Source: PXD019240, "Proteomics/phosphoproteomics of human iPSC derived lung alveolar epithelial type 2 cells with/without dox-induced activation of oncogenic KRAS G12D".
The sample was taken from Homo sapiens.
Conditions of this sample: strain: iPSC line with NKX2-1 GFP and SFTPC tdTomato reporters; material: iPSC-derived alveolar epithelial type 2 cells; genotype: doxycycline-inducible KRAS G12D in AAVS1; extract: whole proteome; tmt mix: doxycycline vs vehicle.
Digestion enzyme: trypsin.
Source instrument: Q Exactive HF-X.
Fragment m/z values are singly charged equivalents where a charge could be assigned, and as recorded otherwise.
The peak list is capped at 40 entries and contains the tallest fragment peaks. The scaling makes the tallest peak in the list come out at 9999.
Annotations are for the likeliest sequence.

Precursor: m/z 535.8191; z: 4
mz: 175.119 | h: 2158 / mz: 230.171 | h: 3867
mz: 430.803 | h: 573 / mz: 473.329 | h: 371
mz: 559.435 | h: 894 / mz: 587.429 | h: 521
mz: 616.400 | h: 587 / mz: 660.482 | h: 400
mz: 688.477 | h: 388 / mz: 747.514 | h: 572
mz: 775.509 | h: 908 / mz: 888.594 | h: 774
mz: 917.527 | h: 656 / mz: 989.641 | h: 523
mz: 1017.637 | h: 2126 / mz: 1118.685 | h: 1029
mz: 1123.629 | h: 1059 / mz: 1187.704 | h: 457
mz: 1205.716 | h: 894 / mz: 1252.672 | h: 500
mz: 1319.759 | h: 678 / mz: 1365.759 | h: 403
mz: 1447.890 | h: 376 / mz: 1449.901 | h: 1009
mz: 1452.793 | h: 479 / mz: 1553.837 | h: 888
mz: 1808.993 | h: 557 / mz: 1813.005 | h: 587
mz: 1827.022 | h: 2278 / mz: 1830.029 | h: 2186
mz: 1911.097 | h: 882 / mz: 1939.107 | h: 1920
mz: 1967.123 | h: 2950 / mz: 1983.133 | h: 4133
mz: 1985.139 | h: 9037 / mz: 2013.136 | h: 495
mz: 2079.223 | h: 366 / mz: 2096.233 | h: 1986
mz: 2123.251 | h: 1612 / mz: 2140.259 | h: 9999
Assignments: 175.119 (y1) | 230.171 (cleaved tag) | 559.435 (a1) | 587.429 (b1) | 616.400 (y3-NH3) | 660.482 (a2) | 688.477 (b2) | 747.514 (a3) | 775.509 (b3) | 888.594 (b4) | 989.641 (a5) | 1017.637 (b5) | 1118.685 (b6) | 1123.629 (y8) | 1187.704 (b7-H2O) | 1205.716 (b7) | 1252.672 (y9) | 1319.759 (b8) | 1365.759 (y10) | 1452.793 (y11) | 1553.837 (y12) | 2140.259 (parent)
Best hit: [TMT6plex]-K[TMT6plex]TSLETSNSTTK[TMT6plex]R (confidence 99%)
Chemical formula: C82[13C]12H165N22[15N]3O30 | Monoisotopic mass: 2139.2468 Da | Cleavages seen: 9 of 12 | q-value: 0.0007 | Organism: Homo sapiens